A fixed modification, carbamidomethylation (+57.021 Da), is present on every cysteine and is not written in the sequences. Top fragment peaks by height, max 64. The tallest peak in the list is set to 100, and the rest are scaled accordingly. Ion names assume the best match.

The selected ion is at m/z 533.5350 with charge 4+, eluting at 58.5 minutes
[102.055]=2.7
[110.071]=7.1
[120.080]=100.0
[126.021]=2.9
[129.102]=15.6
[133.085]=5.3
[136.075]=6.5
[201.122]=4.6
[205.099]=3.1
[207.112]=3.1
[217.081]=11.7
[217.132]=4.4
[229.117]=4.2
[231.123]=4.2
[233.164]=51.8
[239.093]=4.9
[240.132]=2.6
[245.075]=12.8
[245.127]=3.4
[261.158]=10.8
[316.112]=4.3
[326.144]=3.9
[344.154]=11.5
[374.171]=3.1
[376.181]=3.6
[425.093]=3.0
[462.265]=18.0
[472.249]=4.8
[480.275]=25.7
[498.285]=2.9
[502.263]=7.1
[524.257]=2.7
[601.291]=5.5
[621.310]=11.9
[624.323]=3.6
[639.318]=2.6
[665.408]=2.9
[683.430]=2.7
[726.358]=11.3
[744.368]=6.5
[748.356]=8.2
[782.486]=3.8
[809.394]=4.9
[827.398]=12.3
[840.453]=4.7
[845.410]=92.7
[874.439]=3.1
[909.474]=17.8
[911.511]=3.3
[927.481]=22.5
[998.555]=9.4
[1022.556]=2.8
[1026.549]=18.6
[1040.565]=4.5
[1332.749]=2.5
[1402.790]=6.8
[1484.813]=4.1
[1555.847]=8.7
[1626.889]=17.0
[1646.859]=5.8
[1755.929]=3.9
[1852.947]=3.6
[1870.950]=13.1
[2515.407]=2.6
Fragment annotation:
344.154 y(3)
472.249 y(4)
601.291 y(5)
748.356 y(6)
845.410 y(7)
1484.813 y(13)
1555.847 y(14)
1626.889 y(15)
1755.929 y(16)
1870.950 y(17)
624.323 y(17)(3+)
261.158 b(2)
376.181 b(3)
874.439 b(8)
102.055 y(1)-H2O
326.144 y(3)-H2O
827.398 y(7)-H2O
1852.947 y(17)-H2O
233.164 a(2)
201.122 LS internal
217.081 DE-CO internal
217.132 PF-CO internal
229.117 LD internal
245.075 DE internal
245.127 PF internal
316.112 DEA internal
374.171 PFE internal
502.263 PFEK internal
639.318 PFEKH internal
726.358 PFEKHS internal
110.071 imm(H)
120.080 imm(F)
Peptide: FLDEAAARLLSVPFEKHST
Chance of being right: 0.99
Modified residues: none | Elemental formula: C97H151N25O29 | Calculated monoisotopic mass: 2130.1110 Da | Precursor mass error: -0.0 ppm | Explained intensity: 65% | Backbone bonds with an ion: 11 of 18 | Protein match: 6-phosphogluconolactonase (Pgls, Q9CQ60) | Position in protein: 238-256 | Protein's organism: Mus musculus | Precursor neutral mass: 2130.111 Da | Residues the ladder does not order: F1-L2, A7-R8, L9-V12, H17-T19

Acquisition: The sample is from Mus musculus. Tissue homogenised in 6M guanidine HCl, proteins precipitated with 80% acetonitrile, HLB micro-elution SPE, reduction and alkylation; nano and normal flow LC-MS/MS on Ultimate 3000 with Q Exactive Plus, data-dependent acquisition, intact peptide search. Sample details: extract: 80% acetonitrile supernatant, HLB solid phase extraction, reduced and alkylated peptides. Protease digestion: not performed.